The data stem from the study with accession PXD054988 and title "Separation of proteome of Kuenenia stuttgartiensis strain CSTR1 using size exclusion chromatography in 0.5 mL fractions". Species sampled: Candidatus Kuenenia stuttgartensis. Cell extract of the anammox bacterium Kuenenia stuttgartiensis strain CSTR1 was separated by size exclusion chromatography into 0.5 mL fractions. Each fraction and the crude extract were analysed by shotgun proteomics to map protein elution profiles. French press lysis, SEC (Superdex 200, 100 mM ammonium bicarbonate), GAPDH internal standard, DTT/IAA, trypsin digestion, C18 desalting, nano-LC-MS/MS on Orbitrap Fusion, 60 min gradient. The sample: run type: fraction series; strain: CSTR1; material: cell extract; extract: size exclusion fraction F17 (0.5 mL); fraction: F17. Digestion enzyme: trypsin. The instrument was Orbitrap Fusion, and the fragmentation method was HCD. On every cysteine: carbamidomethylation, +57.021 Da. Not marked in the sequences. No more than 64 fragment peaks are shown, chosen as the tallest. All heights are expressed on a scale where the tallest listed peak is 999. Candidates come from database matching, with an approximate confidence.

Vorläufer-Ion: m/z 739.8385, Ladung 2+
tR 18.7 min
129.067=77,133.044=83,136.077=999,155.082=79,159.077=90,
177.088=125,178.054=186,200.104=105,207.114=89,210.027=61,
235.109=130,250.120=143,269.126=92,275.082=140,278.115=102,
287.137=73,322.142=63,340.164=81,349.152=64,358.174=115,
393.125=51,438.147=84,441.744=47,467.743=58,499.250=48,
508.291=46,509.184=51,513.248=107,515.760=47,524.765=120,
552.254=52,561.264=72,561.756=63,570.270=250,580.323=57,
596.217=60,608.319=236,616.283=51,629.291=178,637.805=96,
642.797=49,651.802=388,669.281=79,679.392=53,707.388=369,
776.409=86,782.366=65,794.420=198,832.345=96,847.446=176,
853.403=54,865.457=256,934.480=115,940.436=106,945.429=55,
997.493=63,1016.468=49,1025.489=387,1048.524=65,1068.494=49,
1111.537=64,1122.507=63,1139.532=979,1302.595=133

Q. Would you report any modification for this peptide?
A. No reportable modification.

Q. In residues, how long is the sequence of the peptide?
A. It has 15 residues.

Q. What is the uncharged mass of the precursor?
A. Take the m/z, subtract 1.00728, multiply what remains by 2, and you get 1477.662 Da.

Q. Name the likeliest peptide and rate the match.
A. AGASAIHVSACNYAS
Match confidence: firm, 99%

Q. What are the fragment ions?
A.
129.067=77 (b2),133.044=83 (imm. C(cam)),136.077=999 (imm. Y),155.082=79 (?),159.077=90 (y2-H2O),
177.088=125 (y2),178.054=186 (?),200.104=105 (b3),207.114=89 (int(YA-CO)),210.027=61 (?),
235.109=130 (int(YA)),250.120=143 (int(NY-CO)),269.126=92 (b4-H2O),275.082=140 (int(CN)),278.115=102 (int(NY)),
287.137=73 (b4),322.142=63 (y3-H2O),340.164=81 (b5-H2O),349.152=64 (int(NYA)),358.174=115 (b5),
393.125=51 (?),438.147=84 (int(CNY)),441.744=47 (?),467.743=58 (?),499.250=48 (?),
508.291=46 (?),509.184=51 (int(ACNY)),513.248=107 (b11^2),515.760=47 (?),524.765=120 (?),
552.254=52 (y10-H2O^2),561.264=72 (y10^2),561.756=63 (b12-NH3^2),570.270=250 (b12^2),580.323=57 (a7),
596.217=60 (y5-H2O),608.319=236 (b7),616.283=51 (?),629.291=178 (?),637.805=96 (?),
642.797=49 (b13-H2O^2),651.802=388 (b13^2),669.281=79 (?),679.392=53 (a8),707.388=369 (b8),
776.409=86 (b9-H2O),782.366=65 (?),794.420=198 (b9),832.345=96 (?),847.446=176 (b10-H2O),
853.403=54 (?),865.457=256 (b10),934.480=115 (?),940.436=106 (?),945.429=55 (?),
997.493=63 (a11),1016.468=49 (?),1025.489=387 (b11),1048.524=65 (?),1068.494=49 (?),
1111.537=64 (a12),1122.507=63 (b12-NH3),1139.532=979 (b12),1302.595=133 (b13)

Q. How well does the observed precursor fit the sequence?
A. With a calculated m/z of 739.8383, the error comes to +0.3 ppm.

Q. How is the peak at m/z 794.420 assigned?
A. The ion observed at m/z 794.420 is b9. It represents the first 9 residues (AGASAIHVS), charge 1+.